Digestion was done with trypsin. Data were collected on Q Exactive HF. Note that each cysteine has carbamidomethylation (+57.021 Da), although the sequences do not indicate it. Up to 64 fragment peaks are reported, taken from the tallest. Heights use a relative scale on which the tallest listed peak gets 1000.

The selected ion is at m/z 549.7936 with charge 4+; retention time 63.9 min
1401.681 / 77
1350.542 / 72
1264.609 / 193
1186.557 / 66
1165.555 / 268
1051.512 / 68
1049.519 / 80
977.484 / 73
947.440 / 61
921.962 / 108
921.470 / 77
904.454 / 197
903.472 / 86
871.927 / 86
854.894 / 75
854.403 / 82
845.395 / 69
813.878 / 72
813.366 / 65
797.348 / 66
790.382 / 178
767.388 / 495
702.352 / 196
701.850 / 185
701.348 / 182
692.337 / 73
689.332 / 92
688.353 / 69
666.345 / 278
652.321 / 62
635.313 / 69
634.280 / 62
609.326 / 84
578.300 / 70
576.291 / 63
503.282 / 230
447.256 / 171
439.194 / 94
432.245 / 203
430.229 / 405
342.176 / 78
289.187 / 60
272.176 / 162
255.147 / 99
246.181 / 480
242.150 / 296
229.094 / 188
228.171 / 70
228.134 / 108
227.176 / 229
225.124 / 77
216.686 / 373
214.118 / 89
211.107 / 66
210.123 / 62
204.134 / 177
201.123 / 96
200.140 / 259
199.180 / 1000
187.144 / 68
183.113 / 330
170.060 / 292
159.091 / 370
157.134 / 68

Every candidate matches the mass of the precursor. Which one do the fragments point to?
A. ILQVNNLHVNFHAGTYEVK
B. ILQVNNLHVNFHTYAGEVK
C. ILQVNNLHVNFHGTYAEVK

B, peptide ILQVNNLHVNFHTYAGEVK. Count the b and y ions that match: 11 for A, 14 for B and 12 for C.

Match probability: 0.99
Peak identities: 199.180: a2, 200.140: int(QV-CO), 214.118: int(VN), 227.176: b2, 228.134: int(QV), 228.171: y2-H2O, 229.094: int(NN), 242.150: int(LQ), 246.181: y2, 342.176: int(QVN), 432.245: y4, 503.282: y5, 666.345: y6, 692.337: y12-H2O++, 701.348: y12++, 701.850: y12++ 13C, 702.352: y12++ 13C2, 767.388: y7, 871.927: y15++, 904.454: y8, 921.470: y16++, 1051.512: y9, 1165.555: y10, 1264.609: y11, 1401.681: y12
Apparently also in the isolation window: KFGEDGYWGEKLDVEASAAK (4+, m/z 550.77): 289.187: y3, 447.256: y5, 634.280: b6, 797.348: b7, 903.472: y9